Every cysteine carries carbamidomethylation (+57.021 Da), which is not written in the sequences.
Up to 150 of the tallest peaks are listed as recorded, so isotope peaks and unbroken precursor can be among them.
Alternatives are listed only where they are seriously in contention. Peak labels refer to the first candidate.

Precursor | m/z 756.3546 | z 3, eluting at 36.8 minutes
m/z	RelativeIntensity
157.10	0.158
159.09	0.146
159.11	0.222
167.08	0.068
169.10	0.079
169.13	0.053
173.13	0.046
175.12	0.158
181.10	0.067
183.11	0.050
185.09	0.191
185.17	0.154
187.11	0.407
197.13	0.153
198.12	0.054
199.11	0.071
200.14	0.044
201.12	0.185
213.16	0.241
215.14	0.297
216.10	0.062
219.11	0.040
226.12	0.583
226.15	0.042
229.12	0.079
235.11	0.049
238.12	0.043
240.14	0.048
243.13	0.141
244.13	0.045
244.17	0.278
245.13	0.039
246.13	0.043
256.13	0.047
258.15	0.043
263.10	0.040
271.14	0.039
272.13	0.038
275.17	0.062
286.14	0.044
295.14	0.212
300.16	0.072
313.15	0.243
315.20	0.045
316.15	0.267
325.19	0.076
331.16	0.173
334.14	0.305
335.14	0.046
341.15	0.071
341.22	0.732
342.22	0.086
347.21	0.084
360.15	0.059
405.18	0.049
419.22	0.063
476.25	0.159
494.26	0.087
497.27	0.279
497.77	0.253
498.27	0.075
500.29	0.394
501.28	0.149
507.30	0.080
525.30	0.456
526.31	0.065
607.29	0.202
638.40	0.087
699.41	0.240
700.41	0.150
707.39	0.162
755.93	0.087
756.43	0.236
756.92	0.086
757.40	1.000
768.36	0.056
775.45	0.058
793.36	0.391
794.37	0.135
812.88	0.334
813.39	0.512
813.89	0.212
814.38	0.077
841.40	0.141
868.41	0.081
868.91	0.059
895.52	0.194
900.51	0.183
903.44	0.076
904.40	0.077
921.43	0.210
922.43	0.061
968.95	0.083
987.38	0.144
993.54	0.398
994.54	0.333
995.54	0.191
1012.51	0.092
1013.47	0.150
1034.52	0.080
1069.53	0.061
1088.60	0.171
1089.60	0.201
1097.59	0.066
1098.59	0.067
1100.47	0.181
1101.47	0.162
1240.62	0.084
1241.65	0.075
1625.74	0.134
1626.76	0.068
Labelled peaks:
244.17: y2 +PK
341.22: y3 +P
525.30: y5 +PS
775.45: y7 +HI
812.88: y14^2+
968.95: y17^2+ +PSQ
244.13: b3 +GSV
331.16: b4 +S
868.41: b10
226.15: y2-H2O
507.30: y5-H2O
226.12: b3-H2O
313.15: b4-H2O
341.15: internal-PAGD
159.09: imm. W
342.22: y3 isotope
526.31: y5 isotope
813.39: y14^2+ isotope
813.89: y14^2+ 2nd isotope
Peptide call: GSVSPSQPAGDCWYHIPSPPK
Confidence: 90%
Other candidates: -
Molecular formula: C101H147N27O31S | Theoretical neutral mass: 2266.0477 Da | Share of listed intensity explained: 25% | Bonds covered: 8 of 20 | Precursor neutral mass: 2266.042 Da | Residues whose order the peaks leave open: G1-V3, P5-Q7, P8-G10, D11-Y14, H15-I16, P17-S18, P20-K21

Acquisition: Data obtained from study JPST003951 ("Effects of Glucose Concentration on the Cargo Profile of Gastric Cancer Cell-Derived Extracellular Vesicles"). Sample: Mus musculus. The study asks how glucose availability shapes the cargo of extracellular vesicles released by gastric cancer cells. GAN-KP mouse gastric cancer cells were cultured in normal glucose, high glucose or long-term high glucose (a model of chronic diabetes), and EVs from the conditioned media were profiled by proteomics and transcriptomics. Sample conditions: strain: GAN-KP gastric cancer cells; material: extracellular vesicles from conditioned medium. The protease here was trypsin. Which instrument? Q Exactive.